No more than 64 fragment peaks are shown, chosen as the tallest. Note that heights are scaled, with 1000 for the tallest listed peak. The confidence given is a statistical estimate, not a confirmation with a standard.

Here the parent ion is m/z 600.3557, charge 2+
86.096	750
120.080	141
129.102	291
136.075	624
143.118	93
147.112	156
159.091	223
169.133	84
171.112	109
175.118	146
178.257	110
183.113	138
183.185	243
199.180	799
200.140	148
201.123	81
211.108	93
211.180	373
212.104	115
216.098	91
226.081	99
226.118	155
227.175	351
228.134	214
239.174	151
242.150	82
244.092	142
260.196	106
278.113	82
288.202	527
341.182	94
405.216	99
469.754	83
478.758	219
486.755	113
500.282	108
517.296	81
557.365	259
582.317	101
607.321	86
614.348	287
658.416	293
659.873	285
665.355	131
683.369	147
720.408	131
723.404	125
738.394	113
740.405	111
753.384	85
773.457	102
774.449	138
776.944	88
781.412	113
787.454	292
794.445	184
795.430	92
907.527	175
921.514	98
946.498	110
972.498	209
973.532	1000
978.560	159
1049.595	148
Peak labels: 973.532 y8 | 199.180 a2 | 86.096 L/I immonium | 227.175 b2 | 658.416 y6 | 787.454 y7 | 129.102 y1-H2O | 557.365 y5 | 159.091 W immonium | 478.758 y8-NH3(2+) | 147.112 y1
Proposed peptide: IIWETPLISK
Est. probability: 98%
Molecular formula: C58H94N12O15; Calculated monoisotopic mass: 1198.6962 Da; Precursor mass error: +0.6 ppm; Matched intensity: 37%; Cleavages seen: 5 of 9; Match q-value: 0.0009; Neutral mass: 1198.697 Da

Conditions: The sample: organism: Saccharomyces cerevisiae. Digestion of the proteins employed trypsin. Acquired with HCD fragmentation.